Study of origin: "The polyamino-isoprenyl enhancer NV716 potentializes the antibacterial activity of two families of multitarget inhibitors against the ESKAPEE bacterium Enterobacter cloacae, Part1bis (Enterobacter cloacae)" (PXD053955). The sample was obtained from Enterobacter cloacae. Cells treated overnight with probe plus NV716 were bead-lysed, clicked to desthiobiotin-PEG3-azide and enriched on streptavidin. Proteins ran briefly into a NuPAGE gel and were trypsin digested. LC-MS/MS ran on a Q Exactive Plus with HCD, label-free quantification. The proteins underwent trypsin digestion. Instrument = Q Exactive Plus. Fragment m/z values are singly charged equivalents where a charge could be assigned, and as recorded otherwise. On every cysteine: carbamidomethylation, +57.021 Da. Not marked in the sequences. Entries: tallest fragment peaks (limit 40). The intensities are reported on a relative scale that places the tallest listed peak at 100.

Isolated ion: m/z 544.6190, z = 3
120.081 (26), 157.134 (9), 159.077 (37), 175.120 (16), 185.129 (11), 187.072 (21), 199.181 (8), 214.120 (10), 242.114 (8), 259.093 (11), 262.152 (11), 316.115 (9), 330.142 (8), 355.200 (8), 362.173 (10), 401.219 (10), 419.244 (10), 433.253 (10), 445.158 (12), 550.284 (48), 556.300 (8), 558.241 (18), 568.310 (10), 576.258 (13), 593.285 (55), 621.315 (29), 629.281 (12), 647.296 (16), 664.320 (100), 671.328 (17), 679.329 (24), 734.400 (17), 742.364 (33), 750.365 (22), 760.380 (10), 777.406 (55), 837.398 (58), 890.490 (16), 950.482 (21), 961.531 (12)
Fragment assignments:
- 175.120: y1
- 262.152: y2
- 433.253: y3
- 593.285: y4
- 664.320: y5
- 777.406: y6
- 890.490: y7
- 961.531: y8
- 187.072: b2
- 316.115: b3
- 445.158: b4
- 558.241: b5
- 671.328: b6
- 742.364: b7
- 576.258: y4-NH3
- 647.296: y5-NH3
- 760.380: y6-NH3
- 159.077: a2
- 157.134: int(LA-CO)
- 185.129: int(LA)
- 259.093: int(EE)
Possible sequences:
1. DAEELLAILACK[Carbamyl]SR (0.90)
Mods: carbamylation on K12
Chemical formula: C68H118N20O24S
Calculated mass: 1630.8349 Da
Error: +0.2 ppm
Share of listed intensity explained: 58%
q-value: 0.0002
Source protein: Alpha,alpha-phosphotrehalase (treC, A0A7H8U9P7)
Position in protein: 397-410
Protein's organism: Enterobacter cloacae
Precursor neutral mass: 1630.835 Da
Order not shown by the fragments: D1-A2